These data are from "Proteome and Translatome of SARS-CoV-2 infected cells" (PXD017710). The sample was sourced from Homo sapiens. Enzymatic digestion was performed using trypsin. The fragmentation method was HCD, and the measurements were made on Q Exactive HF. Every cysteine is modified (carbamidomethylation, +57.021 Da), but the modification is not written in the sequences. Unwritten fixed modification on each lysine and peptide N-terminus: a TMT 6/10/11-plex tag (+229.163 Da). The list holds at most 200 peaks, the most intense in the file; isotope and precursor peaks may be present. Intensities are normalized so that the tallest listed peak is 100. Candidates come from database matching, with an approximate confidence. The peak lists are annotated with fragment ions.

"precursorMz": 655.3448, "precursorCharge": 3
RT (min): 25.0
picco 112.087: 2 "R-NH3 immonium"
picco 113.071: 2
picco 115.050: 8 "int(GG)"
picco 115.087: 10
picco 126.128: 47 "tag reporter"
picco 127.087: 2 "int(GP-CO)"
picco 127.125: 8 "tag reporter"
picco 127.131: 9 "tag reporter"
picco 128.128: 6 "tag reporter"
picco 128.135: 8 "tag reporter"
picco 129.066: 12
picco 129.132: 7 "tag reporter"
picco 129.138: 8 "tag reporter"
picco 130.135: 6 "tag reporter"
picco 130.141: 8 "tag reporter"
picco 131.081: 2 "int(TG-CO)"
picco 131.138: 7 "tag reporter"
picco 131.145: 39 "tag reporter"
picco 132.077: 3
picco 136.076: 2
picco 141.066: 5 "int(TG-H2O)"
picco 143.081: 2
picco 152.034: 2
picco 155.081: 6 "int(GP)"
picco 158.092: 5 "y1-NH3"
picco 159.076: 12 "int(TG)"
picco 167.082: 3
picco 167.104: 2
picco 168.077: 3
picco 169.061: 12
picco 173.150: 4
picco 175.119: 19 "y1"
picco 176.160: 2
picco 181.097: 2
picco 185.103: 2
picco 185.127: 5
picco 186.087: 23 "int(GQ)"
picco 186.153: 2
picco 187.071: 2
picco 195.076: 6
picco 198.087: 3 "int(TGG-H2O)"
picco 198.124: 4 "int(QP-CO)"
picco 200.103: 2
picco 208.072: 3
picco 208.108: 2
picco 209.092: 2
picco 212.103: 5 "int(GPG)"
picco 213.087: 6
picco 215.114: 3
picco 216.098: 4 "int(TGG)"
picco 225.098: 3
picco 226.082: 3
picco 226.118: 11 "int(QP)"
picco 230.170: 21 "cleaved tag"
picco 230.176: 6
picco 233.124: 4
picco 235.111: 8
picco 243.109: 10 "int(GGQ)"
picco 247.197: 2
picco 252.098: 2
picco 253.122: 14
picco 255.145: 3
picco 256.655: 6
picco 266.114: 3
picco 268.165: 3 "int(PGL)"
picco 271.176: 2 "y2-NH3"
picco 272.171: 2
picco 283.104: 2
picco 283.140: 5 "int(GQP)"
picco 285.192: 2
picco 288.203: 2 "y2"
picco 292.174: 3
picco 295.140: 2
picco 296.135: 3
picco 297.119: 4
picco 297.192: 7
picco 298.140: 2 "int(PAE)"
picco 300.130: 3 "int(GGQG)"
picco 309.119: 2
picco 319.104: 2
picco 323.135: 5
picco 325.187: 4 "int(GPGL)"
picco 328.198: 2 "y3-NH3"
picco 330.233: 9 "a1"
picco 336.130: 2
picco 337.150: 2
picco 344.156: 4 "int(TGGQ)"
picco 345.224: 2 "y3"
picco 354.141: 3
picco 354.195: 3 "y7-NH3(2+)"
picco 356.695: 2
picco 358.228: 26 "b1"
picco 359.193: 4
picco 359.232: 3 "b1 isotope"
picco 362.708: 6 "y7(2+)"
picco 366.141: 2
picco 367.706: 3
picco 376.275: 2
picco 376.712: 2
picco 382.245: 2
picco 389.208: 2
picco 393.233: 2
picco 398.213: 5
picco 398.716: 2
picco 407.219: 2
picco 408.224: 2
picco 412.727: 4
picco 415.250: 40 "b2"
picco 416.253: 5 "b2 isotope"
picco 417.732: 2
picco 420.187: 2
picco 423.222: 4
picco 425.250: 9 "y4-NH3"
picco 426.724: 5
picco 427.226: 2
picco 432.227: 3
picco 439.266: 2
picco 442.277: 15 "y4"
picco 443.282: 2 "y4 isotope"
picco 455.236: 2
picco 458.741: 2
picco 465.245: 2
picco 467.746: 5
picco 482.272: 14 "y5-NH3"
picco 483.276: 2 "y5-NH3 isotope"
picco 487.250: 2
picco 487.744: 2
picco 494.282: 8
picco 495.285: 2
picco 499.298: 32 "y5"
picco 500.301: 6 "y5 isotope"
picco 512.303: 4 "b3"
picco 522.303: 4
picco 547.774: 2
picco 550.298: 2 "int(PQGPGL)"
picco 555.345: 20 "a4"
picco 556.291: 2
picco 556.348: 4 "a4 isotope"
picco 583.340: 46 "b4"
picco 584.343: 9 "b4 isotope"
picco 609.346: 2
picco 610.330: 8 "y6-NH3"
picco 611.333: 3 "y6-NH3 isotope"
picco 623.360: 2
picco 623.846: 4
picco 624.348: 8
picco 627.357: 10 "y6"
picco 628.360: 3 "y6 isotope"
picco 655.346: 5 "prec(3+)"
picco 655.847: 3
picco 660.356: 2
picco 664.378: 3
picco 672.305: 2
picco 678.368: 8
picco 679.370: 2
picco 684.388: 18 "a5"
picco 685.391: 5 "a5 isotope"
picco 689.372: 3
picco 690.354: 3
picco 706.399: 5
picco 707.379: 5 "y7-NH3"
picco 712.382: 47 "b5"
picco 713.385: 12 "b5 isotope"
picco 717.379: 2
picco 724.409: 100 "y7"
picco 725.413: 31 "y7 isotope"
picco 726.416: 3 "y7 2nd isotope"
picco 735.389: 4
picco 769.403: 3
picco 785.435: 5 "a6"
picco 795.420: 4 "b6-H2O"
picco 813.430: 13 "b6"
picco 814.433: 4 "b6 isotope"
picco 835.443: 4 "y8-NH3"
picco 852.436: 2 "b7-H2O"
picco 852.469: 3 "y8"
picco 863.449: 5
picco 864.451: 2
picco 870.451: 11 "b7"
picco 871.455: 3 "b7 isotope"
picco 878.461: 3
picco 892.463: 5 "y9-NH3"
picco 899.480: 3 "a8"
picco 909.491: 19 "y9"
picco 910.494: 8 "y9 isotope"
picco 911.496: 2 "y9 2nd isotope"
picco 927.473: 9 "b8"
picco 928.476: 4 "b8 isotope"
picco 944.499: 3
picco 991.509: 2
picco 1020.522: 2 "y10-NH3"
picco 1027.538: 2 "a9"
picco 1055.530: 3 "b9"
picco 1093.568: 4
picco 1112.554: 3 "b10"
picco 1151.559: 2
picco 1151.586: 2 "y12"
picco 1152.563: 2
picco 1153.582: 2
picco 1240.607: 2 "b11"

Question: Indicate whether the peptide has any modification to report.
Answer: No reportable modification.

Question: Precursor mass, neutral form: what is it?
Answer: From (m/z − 1.00728) × 3 we get 1963.013 Da.

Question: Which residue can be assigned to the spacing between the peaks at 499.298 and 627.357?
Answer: The gap comes to 128.059. The residue that fits is glutamine (Q), residue mass 128.059.

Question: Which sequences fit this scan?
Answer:
1) QGPAETGGQGQPQGPGLR: high

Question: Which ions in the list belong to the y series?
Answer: y1, y2, y3, y4, y5, y6, y7, y8, y9 and y12.

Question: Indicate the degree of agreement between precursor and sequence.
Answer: A theoretical m/z of 655.3431 puts the error at +2.6 ppm.